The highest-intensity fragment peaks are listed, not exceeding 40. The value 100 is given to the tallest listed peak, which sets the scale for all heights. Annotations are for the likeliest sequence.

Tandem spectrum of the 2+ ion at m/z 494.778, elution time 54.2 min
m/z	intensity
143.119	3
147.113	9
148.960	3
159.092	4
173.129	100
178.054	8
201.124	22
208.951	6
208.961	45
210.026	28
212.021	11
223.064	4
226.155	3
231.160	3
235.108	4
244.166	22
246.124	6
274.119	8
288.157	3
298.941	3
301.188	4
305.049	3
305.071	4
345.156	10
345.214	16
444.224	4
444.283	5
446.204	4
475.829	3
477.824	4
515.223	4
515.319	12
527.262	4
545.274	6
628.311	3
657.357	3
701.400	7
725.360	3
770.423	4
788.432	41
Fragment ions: y_1 = 147.113; y_2 = 244.166; y_3 = 345.214; y_4 = 444.283; y_5 = 515.319; y_6 = 701.400; y_7 = 788.432; b_2 = 201.124; b_3 = 288.157; b_5 = 545.274; y_2-18 = 226.155; y_7-18 = 770.423; b_5-18 = 527.262; a_2 = 173.129; int. SW-28 = 246.124; int. SW = 274.119; int. SWA = 345.156; int. VSWA = 444.224; Imm-W = 159.092
Peptide: TVSWAVTPK
Certainty: very strong, 99%
Next best: none
Mods: none | Elemental formula: C46H73N11O13 | Bond coverage: 7 of 8 | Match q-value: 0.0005 | Stretches of unproven order: T1-V2

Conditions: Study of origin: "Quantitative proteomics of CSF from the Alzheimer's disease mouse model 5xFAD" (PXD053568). Species sampled: Mus musculus. The sample: material: cerebrospinal fluid. Proteolysis: trypsin. Fragmentation: HCD; instrument: Q Exactive HF.